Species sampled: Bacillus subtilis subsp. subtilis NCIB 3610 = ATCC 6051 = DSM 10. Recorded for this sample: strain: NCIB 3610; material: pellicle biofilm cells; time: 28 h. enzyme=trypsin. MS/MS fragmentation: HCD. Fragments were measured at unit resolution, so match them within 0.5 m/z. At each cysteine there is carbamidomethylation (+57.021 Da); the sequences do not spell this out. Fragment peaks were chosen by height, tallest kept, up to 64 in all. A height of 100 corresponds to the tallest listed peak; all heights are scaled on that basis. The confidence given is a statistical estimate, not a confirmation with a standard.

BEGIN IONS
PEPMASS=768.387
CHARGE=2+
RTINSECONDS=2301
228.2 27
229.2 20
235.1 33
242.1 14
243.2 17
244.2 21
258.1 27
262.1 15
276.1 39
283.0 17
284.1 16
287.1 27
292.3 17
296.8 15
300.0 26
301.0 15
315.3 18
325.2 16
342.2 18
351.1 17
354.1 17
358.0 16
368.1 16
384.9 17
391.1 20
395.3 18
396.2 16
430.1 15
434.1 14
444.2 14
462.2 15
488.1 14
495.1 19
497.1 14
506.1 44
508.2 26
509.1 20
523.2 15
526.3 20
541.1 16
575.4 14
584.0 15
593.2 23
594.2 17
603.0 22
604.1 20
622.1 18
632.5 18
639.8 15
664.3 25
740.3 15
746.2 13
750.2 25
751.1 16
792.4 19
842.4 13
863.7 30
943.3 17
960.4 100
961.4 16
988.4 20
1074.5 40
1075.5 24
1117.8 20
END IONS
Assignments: 506.1 -> y4 | 593.2 -> y5 | 664.3 -> y6 | 792.4 -> y7 | 863.7 -> y8 | 960.4 -> y9 | 1074.5 -> y10 | 315.3 -> b4 | 462.2 -> b5 | 943.3 -> b10 | 488.1 -> y4-18 | 444.2 -> b5-18 | 287.1 -> a4 | 434.1 -> a5 | 961.4 -> y9 isotope | 1075.5 -> y10 isotope
Top candidate: SGGLM[+15.9949]NPAQASAFIR
Probability: 99%
PTMs: oxidation on M5
Molecular formula: C65H106N20O21S
Calculated mass: 1534.7562 Da
Observed mass: 1534.759 Da
Stretches of unproven order: S1-L4, A12-R15